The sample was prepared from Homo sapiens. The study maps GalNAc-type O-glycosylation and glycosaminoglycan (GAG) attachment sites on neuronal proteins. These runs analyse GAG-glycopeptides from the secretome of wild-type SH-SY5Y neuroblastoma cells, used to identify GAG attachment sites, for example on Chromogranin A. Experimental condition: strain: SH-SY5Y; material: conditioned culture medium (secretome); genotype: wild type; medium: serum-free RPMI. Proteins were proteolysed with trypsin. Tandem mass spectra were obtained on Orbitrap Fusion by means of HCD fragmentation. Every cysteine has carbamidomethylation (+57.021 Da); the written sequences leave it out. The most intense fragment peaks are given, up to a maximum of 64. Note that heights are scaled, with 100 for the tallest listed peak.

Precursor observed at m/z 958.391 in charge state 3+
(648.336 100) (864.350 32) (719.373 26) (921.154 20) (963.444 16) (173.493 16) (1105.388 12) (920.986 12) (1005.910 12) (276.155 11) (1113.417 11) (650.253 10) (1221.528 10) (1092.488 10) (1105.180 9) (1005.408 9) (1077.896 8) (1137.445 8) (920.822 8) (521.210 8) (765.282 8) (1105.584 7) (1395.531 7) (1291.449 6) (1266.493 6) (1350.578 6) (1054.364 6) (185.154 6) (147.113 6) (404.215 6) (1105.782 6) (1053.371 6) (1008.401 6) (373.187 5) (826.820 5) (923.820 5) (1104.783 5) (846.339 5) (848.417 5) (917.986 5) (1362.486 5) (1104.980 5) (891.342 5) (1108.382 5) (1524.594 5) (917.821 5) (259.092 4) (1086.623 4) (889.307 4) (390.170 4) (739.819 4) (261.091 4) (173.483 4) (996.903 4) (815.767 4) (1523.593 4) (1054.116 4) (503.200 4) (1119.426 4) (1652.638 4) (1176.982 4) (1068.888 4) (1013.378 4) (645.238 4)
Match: EMLM[+15.9949]EDVGSEEEQEEEDEAPFQEK (prob. 0.55) / EM[+15.9949]LMEDVGSEEEQEEEDEAPFQEK (prob. 0.45)
Too few site-determining ions to place the modification firmly.
Species: Homo sapiens | Measured neutral mass: 2872.151 Da
Marked peaks for the first candidate:
648.34	y5
864.35	b7
719.37	y6
963.44	y8
1005.91	y17++ iso1
276.16	y2
650.25	b5
1221.53	y10
1092.49	y9
1005.41	y17++
1137.45	b10
521.21	b4
765.28	b6
1395.53	b12
1266.49	b11
1350.58	y11
147.11	y1
404.22	y3
1008.40	b9
373.19	internal PFQ
846.34	b7-H2O
848.42	y7
1524.59	b13 iso1
259.09	internal EE
390.17	internal LM[+15.9949]E
739.82	y12++
261.09	b2
996.90	y17-NH3++
1523.59	b13
503.20	b4-H2O
1119.43	b10-H2O
1652.64	b14
1176.98	y20++